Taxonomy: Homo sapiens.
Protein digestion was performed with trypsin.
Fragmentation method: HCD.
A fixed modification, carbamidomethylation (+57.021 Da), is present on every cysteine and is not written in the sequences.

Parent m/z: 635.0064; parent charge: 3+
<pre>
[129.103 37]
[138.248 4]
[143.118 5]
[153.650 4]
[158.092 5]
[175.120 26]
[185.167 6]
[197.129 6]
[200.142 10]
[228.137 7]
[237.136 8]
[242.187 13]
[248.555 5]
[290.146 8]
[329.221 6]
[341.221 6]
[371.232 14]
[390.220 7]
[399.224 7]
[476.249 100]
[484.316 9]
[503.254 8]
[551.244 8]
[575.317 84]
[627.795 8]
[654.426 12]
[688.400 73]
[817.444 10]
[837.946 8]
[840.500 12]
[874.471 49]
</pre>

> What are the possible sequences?
LKELGINNM(ox)GELVSVDR 0.99

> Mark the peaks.
476.249 -> y4, 575.317 -> y5, 688.400 -> y6, 874.471 -> y8, 175.120 -> y1, 371.232 -> b3, 242.187 -> b2, 654.426 -> b6, 200.142 -> internal IN-CO, 817.444 -> y7, 484.316 -> b4, 290.146 -> y2, 399.224 -> internal GELV, 228.137 -> internal IN, 158.092 -> y1-NH3